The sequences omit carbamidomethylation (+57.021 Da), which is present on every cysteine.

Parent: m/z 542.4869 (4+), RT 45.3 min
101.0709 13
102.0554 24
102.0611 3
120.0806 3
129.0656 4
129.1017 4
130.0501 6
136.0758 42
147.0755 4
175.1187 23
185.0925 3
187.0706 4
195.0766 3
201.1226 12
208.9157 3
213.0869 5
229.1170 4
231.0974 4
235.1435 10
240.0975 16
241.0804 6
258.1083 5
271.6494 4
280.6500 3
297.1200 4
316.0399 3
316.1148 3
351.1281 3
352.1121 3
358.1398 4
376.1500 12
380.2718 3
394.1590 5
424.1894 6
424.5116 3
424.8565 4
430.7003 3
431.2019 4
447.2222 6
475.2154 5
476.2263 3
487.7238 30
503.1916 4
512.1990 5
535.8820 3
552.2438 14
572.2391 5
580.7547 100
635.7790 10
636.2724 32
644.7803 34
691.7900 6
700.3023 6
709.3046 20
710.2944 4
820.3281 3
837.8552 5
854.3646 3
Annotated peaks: y(1) +R 175.1187; y(4)++ +RND 280.6500; y(7)++ +AND 430.7003; y(8)++ +N 487.7238; y(9)++ +E 552.2438; y(10)++ +G 580.7547; y(11)++ +Q 644.7803; y(12)++ +E 709.3046; y(14)++ +EQ 837.8552; b(2) +ET 231.0974; b(3) +Y 394.1590; y(10)-NH3++ 572.2391; y(11)-H2O++ 635.7790; y(11)-NH3++ 636.2724; y(12)-H2O++ 700.3023; b(2)-H2O 213.0869; b(3)-H2O 376.1500; b(4)-H2O 475.2154; a(1) 102.0554; internal GE 187.0706; internal VE-CO 201.1226; internal VE 229.1170; internal EQ-H2O 240.0975; internal EQ 258.1083; Imm-Q 101.0709; Imm-Y 136.0758
Leading candidate: ETYVEQEQGENANDRNDR (99%)
Modified residues: none; Backbone bonds with an ion: 11 of 17; Source protein: Exosome complex exonuclease RRP44 (DIS3, Q9Y2L1); Protein positions: 130-147; Taxon: Homo sapiens; Order not shown by the fragments: E1-T2, E5-Q6, A12-D14, R15-D17

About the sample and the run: Sample species: Homo sapiens. Conditions of this sample: material: colorectal tissue, microdissected cells (FFPE); clinical group: cancer. Protease: trypsin. The fragmentation method was HCD.